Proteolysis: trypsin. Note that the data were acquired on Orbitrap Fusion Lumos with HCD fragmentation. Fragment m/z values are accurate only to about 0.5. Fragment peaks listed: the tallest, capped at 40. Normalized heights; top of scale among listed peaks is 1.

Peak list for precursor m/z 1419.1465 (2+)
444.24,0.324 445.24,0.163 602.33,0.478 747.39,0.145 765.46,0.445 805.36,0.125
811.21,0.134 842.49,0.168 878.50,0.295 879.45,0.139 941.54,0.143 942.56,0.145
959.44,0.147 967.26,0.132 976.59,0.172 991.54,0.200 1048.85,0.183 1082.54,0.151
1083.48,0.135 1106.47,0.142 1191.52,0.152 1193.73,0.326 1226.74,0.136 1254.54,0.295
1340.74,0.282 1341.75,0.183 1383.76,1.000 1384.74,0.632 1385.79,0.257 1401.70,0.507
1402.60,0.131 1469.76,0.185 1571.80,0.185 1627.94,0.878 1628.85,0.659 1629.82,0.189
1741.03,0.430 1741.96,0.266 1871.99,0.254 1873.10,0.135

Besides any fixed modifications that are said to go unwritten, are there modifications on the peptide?
Nope.

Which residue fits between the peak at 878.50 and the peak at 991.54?
Observed 113.04, residue mass 113.08, matched to leucine or isoleucine (L/I).

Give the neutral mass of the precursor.
2836.278 Da, from (m/z − 1.00728) × 2.

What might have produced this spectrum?
TSMSDGWGGSMIGTEFSDILYGTPTAR
Confidence in the match: 99%
Close rivals: none

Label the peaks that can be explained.
444.24 y4, 602.33 y6, 765.46 y7, 878.50 y8, 991.54 y9, 1106.47 y10, 1193.73 y11, 1340.74 y12, 1469.76 y13, 1627.94 y15, 1741.03 y16, 1871.99 y17, 747.39 b7-H2O or y7-H2O, 805.36 b8-NH3 or y15-H2O^2, 1341.75 y12 13C, 1628.85 y15 13C, 1741.96 y16 13C, 1873.10 y17 13C

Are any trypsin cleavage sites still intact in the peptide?
No, none.

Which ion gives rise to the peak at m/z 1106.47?
Peak at m/z 1106.47, assigned y10: the last 10 residues (DILYGTPTAR), charge 1+.

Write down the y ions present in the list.
y4, y6, y7, y8, y9, y10, y11, y12, y13, y15, y16 and y17.